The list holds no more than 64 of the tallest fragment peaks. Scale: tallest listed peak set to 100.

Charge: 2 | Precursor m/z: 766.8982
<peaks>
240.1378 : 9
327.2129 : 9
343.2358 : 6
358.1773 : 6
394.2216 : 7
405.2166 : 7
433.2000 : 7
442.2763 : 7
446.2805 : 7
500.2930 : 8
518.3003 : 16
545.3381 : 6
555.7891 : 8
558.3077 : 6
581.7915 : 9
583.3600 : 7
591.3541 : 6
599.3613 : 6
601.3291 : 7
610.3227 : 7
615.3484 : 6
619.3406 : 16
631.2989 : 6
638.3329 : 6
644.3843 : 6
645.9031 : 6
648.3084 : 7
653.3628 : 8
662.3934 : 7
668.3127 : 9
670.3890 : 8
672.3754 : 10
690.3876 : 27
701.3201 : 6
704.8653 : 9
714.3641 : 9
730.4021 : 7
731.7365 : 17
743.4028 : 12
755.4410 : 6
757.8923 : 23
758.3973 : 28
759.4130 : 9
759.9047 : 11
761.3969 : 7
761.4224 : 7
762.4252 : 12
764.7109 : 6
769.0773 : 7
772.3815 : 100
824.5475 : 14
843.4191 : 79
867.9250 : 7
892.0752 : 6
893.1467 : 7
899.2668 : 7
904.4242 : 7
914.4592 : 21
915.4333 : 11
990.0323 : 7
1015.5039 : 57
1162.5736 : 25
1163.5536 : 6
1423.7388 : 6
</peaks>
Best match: GSLLFTAAPLEEER
Certainty: 99%
Modified residues: none; Precursor mass error: -4.2 ppm; Bonds covered: 7 of 13; Taxon: Bos taurus; Measured neutral mass: 1531.782 Da
Fragment annotation:
y6 772.3815
y7 843.4191
y9 1015.5039
p-NH3++ 758.3973
b7 690.3876
y10 1162.5736
p-H2O++ 757.8923
y8 914.4592
b6 619.3406
b5 518.3003
b8-H2O 743.4028
b7-H2O 672.3754
b3-H2O 240.1378
y10++ 581.7915
b5-H2O 500.2930
y3 433.2000
b8 761.4224
b6-H2O 601.3291
a6 591.3541
y11++ 638.3329

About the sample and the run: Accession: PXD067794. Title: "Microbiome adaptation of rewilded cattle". Sample source (organism): Bos taurus. Recorded for this sample: material: feces; setting: rewilded free-ranging herd, forest and coastal foraging; extract: microbial cell protein, in-gel tryptic digest. Digested with trypsin. Acquisition instrument: timsTOF Pro.